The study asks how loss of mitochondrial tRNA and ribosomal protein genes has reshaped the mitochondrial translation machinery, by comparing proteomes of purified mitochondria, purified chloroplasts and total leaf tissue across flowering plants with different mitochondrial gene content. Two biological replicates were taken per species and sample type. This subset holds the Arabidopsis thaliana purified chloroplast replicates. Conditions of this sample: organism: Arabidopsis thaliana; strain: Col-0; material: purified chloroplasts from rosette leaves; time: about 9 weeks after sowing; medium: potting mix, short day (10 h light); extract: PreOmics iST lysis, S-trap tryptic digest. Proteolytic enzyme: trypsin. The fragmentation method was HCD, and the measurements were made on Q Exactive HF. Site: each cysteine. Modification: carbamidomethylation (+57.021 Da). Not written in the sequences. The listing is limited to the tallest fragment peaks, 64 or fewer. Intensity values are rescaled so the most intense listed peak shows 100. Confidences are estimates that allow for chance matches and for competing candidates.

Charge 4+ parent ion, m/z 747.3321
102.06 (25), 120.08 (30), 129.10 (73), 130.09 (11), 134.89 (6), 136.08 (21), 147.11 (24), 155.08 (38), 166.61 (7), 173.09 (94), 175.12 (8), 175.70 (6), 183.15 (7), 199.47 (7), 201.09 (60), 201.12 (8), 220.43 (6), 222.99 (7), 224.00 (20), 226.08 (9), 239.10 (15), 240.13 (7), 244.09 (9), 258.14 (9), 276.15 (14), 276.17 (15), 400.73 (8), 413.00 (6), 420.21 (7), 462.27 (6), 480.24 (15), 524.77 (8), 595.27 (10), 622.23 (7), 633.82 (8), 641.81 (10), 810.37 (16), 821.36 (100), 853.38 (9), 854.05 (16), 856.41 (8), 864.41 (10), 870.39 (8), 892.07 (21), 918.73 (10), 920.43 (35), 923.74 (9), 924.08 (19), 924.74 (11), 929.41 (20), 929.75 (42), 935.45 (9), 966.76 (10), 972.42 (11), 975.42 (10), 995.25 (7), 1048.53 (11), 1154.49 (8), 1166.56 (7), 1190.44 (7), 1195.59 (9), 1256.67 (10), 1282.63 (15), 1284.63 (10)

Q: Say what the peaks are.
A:
* 102.06 = E immonium
* 120.08 = F immonium
* 129.10 = y_1-H2O
* 130.09 = y_1-NH3
* 147.11 = y_1
* 173.09 = a_2
* 201.09 = b_2
* 201.12 = internal LS
* 226.08 = internal EN-H2O
* 244.09 = internal EN
* 258.14 = y_2-H2O
* 276.15 = y_2
* 276.17 = internal FK
* 462.27 = internal SFKV
* 480.24 = y_4
* 524.77 = y_9++
* 595.27 = y_5
* 641.81 = y_11++
* 810.37 = y_21+++
* 821.36 = y_7
* 853.38 = y_22+++
* 856.41 = y_15++
* 920.43 = y_8
* 929.41 = y_24+++
* 929.75 = y_24+++ 13C
* 972.42 = y_25+++
* 1048.53 = y_9
* 1195.59 = y_10
* 1282.63 = y_11

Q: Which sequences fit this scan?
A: AENNETERESDDSNLSFKVPEDGFEK (99%)

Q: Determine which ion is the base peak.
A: Identity of m/z 821.36: y_7 - the last 7 residues (PEDGFEK), charge 1+.

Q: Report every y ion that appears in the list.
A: y1, y2, y4, y5, y7, y8, y9, y10, y11, y15, y21, y22, y24 and y25.

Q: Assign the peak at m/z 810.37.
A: What appears at m/z 810.37 is y_21+++, namely the last 21 residues (TERESDDSNLSFKVPEDGFEK), charge 3+.

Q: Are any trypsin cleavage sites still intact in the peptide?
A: Yes, 2; the enzyme did not cut after R8 and K18.